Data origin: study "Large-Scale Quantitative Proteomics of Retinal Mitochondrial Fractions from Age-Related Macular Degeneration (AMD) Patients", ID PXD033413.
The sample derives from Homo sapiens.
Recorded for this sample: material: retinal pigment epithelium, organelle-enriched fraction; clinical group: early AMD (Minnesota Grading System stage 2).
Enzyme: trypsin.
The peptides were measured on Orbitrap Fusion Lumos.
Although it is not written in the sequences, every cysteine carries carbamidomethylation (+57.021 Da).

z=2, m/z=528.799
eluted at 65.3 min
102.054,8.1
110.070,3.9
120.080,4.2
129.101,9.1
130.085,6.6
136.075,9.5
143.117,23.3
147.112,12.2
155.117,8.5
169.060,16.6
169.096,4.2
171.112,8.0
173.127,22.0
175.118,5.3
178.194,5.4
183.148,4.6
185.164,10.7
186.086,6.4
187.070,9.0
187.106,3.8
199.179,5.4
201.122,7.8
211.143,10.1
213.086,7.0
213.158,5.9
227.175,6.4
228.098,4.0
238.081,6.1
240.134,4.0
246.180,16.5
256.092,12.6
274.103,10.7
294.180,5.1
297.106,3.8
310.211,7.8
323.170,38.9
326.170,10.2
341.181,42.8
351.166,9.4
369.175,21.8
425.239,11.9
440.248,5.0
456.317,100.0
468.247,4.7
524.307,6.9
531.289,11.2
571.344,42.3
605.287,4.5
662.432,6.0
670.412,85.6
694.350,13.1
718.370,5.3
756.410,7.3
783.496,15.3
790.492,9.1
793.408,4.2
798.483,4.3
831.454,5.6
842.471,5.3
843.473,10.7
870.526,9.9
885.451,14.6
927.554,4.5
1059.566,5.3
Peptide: EGSIVDPLVK
Est. probability: 99%
Other possibilities: none in contention
PTMs: none
Chemical formula: C47H81N11O16
Monoisotopic mass: 1055.5863 Da
Intensity explained: 60%
Backbone bonds with an ion: 8 of 9
From protein: 1-phosphatidylinositol 4,5-bisphosphate phosphodiesterase delta-4 (PLCD4, Q9BRC7)
Protein positions: 647-656
Taxon: Homo sapiens
Measured neutral mass: 1055.583 Da
Explained peaks: y4 (456.32), y6 (670.41), y5 (571.34), internal SI-CO (173.13), b4-H2O (369.18), b2-H2O (169.06), y2 (246.18), y7 (783.50), b3-H2O (256.09), y1 (147.11), internal IVDP (425.24), b3 (274.10), internal IV-CO (185.16), internal DPL (326.17), internal PL (211.14), y8 (870.53), y1-H2O (129.10), b2 (187.07), a1 (102.05), internal SI (201.12), internal PLV (310.21), internal DP (213.09), y1-NH3 (130.09), internal IV (213.16), b5-H2O (468.25), internal PL-CO (183.15), y9 (927.55), b8-H2O (793.41)